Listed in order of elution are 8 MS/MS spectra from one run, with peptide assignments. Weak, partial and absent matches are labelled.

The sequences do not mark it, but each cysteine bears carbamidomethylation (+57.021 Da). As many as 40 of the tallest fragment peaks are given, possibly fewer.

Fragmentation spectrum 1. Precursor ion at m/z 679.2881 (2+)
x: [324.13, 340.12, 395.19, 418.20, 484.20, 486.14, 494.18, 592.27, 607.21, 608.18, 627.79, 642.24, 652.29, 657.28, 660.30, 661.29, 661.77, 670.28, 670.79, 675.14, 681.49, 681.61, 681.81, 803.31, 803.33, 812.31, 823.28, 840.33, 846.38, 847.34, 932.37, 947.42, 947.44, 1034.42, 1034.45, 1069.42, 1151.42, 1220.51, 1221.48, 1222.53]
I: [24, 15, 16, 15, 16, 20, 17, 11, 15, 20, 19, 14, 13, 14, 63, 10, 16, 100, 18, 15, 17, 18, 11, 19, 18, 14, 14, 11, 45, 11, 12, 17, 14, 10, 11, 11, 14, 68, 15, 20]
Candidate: HGESTWNQENR 0.99
Modifications: none | Molecular formula: C55H80N20O21 | Error: -14.0 ppm
Marked peaks:
p-H2O++	670.28
y10	1220.51
y5	660.30
y6	846.38
b3	324.13
p-NH3++	670.79
y3	418.20
y7	947.44
b7	812.31
b9	1069.42
y8	1034.45

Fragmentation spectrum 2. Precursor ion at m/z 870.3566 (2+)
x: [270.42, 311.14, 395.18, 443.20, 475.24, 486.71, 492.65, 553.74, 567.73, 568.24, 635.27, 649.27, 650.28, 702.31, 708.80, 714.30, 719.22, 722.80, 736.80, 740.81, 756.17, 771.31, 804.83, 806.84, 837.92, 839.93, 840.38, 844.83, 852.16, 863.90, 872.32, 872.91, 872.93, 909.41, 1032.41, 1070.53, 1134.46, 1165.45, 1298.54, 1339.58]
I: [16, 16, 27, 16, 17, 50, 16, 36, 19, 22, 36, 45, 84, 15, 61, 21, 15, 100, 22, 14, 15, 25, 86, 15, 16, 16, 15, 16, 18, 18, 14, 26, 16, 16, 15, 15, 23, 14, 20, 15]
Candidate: HQFYGHNSYYFYN 0.90
Modifications: none | Molecular formula: C84H98N20O22 | Error: -10.2 ppm
Marked peaks:
b11++	722.80
b10++	649.27
b3-H2O	395.18
b9	1134.46
b11-NH3++	714.30
b9++	567.73

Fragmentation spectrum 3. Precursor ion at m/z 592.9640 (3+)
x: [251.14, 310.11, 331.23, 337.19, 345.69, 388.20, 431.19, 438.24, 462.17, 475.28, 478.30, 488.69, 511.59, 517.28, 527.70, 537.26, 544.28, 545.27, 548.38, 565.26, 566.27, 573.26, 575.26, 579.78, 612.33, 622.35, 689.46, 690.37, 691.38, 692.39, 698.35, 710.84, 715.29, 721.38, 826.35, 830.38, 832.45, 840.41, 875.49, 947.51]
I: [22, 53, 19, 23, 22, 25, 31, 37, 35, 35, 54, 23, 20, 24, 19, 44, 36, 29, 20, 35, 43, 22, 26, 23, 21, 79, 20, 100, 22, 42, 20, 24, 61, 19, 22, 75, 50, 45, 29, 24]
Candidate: MIHGDYIEKPDFALK 0.90
Modifications: none | Molecular formula: C82H125N19O23S | Error: -12.1 ppm
Marked peaks:
y6	690.37
b7	830.38
y4	478.30
int HGD	310.11
y8	947.51
y6-NH3++	337.19
y6++	345.69
y10++	612.33
y13+++	511.59
y12++	698.35
y3	331.23

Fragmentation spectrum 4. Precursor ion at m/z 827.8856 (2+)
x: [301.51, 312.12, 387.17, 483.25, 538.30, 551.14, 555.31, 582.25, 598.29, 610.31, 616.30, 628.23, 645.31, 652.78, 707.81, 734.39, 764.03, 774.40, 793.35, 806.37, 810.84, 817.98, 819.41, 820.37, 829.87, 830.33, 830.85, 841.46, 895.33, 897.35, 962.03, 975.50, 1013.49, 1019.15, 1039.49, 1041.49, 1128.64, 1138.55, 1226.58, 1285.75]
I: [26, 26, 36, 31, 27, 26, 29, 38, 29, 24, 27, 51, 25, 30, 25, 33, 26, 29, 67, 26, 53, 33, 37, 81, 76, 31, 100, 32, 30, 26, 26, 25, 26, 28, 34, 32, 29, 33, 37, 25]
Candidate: TNVDSVFVNFQNDR 0.60
Marked peaks:
y6	793.35
y3-NH3	387.17
y8	1039.49
y9	1138.55
b6-H2O	598.29
b6	616.30

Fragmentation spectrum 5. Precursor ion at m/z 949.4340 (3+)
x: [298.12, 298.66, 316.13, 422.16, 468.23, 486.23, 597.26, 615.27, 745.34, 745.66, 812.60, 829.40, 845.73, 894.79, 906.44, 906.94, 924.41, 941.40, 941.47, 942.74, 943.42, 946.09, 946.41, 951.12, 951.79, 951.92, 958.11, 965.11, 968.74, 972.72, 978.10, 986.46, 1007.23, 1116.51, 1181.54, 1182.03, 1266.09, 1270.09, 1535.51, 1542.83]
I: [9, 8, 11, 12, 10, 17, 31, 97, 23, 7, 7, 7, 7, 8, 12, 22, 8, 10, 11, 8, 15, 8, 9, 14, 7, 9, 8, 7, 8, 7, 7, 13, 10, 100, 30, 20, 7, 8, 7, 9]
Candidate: EWGLEPYCPSTCQRPLPSSTPMPR 0.60
Marked peaks:
y19++	1116.51
b5	615.27
b5-H2O	597.26
y16++ iso1	906.94
b4	486.23
p-H2O+++	943.42
y17++	986.46
y16++	906.44
b2	316.13
b4-H2O	468.23
b2-H2O	298.12
y22++	1266.09

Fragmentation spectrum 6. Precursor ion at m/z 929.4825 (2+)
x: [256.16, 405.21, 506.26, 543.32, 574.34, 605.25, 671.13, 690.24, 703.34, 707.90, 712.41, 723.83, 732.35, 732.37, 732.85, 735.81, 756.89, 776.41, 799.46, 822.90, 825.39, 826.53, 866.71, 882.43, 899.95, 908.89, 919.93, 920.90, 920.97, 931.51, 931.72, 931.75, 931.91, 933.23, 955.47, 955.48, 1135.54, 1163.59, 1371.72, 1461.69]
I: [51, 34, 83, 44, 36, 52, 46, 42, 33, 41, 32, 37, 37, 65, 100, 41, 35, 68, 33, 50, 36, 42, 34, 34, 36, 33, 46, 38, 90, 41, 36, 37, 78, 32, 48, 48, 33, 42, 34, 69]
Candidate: SLFWLQKPLEEQPDK 0.60
Marked peaks:
p-NH3++	920.97
y8	955.47
b11	1371.72

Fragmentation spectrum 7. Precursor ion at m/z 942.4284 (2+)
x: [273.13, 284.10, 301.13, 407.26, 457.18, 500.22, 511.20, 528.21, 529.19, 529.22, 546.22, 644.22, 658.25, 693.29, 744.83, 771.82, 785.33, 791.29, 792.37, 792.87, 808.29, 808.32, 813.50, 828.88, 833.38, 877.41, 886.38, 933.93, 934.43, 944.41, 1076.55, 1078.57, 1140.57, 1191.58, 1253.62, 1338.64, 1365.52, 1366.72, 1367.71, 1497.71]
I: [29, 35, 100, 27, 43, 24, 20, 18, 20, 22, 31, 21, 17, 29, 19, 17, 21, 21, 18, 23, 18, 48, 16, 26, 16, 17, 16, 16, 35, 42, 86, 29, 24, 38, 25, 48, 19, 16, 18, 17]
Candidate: NWSSAFDPNSEEIIFK 0.90
Modifications: none | Molecular formula: C86H122N20O28 | Error: -16.7 ppm
Marked peaks:
b2	301.13
y9	1076.55
y11	1338.64
b7	808.32
b4-H2O	457.18
y10	1191.58
b2-NH3	284.10
a2	273.13
b6	693.29
y3	407.26
y14++ iso1	792.87
b7-NH3	791.29
b5-H2O	528.21
y14++	792.37

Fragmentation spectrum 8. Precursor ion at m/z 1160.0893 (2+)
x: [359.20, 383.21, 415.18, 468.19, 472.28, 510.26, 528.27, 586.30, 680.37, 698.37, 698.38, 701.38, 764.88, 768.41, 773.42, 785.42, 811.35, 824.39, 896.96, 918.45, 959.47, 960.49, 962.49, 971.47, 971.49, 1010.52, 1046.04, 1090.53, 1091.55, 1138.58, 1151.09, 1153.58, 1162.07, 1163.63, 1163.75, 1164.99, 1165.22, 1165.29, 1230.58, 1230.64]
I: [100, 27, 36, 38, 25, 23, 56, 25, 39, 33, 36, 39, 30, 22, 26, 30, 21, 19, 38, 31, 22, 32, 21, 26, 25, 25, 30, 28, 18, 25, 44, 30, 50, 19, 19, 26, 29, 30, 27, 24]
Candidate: TQAGGLGISGFTTGLGEATAGLPSR 0.60
Marked peaks:
b6	528.27
p-H2O++	1151.09
b8-H2O	680.37
b8	698.38
b9	785.42
b11-H2O	971.49
y4	472.28
b6-H2O	510.26

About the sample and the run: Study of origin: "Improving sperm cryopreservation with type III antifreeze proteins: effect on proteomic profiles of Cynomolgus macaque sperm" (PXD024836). Enzymatic digestion was performed using trypsin. Mass spectrometer: timsTOF Pro.